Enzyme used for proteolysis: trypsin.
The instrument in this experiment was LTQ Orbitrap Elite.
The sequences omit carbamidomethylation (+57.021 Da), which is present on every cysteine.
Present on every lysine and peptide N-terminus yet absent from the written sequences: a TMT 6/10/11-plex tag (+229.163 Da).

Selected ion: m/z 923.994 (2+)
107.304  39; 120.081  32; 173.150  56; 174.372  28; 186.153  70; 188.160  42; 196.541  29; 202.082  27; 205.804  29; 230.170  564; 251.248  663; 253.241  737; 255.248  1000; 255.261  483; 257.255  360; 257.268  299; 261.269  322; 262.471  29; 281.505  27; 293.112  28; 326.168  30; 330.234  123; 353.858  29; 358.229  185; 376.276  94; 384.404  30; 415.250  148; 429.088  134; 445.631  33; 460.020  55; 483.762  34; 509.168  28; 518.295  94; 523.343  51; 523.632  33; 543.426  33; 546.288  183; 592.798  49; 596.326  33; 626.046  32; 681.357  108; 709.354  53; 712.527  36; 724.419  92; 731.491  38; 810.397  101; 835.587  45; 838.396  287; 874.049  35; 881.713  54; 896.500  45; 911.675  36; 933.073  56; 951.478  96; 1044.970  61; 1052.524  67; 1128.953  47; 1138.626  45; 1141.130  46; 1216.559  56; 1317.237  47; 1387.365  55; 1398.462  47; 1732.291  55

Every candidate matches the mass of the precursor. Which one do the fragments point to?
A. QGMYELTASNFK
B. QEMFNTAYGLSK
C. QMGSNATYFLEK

The answer is A. b and y ions matched: 12 for A, 2 for B and 3 for C.

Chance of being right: 99%
Ions assigned:
m/z 376.276: y1
m/z 523.343: y2
m/z 724.419: y4
m/z 896.500: y6
m/z 1138.626: y8
m/z 358.229: b1
m/z 415.250: b2
m/z 546.288: b3
m/z 709.354: b4
m/z 838.396: b5
m/z 951.478: b6
m/z 1052.524: b7
m/z 330.234: a1
m/z 518.295: a3
m/z 681.357: a4
m/z 810.397: a5
m/z 120.081: imm. F
m/z 230.170: tag ion